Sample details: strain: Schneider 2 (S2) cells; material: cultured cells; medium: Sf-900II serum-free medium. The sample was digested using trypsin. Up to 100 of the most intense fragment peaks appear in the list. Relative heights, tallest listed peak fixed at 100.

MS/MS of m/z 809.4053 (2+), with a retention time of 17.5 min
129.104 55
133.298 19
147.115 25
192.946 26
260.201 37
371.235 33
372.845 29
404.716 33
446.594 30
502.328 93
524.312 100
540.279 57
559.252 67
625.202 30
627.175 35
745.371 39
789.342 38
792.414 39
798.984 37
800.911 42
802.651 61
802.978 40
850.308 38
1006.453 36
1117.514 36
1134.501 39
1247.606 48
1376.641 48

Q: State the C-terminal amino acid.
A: Lysine, i.e. K.

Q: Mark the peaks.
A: 147.115: y1 +K, 1006.453: y8, 1134.501: y9 +Q, 1247.606: y10 +L, 1376.641: y11 +E, 745.371: y12^2+ +L, 371.235: b3 +KLE, 129.104: y1-H2O, 559.252: y9-NH3^2+, 800.911: p-NH3^2+

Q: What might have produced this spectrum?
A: KLELQETDRDENK
Match confidence: confident, 99%